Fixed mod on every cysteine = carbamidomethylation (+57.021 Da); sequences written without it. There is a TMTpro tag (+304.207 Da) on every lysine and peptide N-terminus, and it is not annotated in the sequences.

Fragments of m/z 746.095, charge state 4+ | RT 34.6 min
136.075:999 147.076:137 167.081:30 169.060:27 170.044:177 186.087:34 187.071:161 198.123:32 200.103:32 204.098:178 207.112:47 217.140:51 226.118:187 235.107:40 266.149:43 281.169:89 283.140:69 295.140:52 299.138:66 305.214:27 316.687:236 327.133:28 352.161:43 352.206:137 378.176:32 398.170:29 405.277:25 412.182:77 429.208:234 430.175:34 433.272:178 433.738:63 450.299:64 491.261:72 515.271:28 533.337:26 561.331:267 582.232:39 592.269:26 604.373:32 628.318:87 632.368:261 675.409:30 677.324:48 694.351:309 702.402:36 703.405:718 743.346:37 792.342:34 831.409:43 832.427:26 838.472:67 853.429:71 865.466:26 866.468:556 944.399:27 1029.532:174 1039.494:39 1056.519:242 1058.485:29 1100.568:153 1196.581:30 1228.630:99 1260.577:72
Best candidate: QQAAYYAQTS(ph)PQGM(ox)PQHPPAPQGQ
Reliability: probable
Next best: QQAAYYAQT(ph)SPQGM(ox)PQHPPAPQGQ (unlikely)
The site of the modification is ambiguous.
Formula: C120[13C]7H191N34[15N]2O43PS
Calculated mass: 2980.3500 Da
Bond coverage: 16 of 23
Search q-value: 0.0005
Taxon: Homo sapiens
Matched peaks under the best match:
136.075 → imm(Y)
147.076 → y1+
186.087 → y2-H2O+
187.071 → y2-NH3+
198.123 → internal PQ-CO
200.103 → internal QA
204.098 → y2+
207.112 → internal AY-CO
226.118 → internal PQ
235.107 → internal AY
266.149 → internal PPA
283.140 → internal PQG
299.138 → internal YY-CO
305.214 → tag ion
327.133 → internal YY
398.170 → internal AYY
405.277 → a1+
412.182 → y4-NH3+
429.208 → y4+
430.175 → internal PQGM(ox)
433.272 → b1+
491.261 → internal PPAPQ
533.337 → a2+
561.331 → b2+
604.373 → a3+
628.318 → internal PQHPPA
632.368 → b3+
675.409 → a4+
677.324 → y7-NH3+
694.351 → y7+
703.405 → b4+
743.346 → y14++
831.409 → y8+
838.472 → a5+
866.468 → b5+
1029.532 → b6+
1039.494 → y10-NH3+
1056.519 → y10+
1100.568 → b7+
1196.581 → y12-CH4SO+
1228.630 → b8+
1260.577 → y12+

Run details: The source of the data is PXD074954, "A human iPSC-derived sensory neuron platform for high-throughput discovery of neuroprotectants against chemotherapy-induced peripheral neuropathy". Sample: Homo sapiens. Sample conditions: run type: fraction series; extract: Fe-NTA phosphopeptide enrichment; fraction: 23. The digesting enzyme was trypsin. Data were collected with HCD fragmentation on Orbitrap Ascend.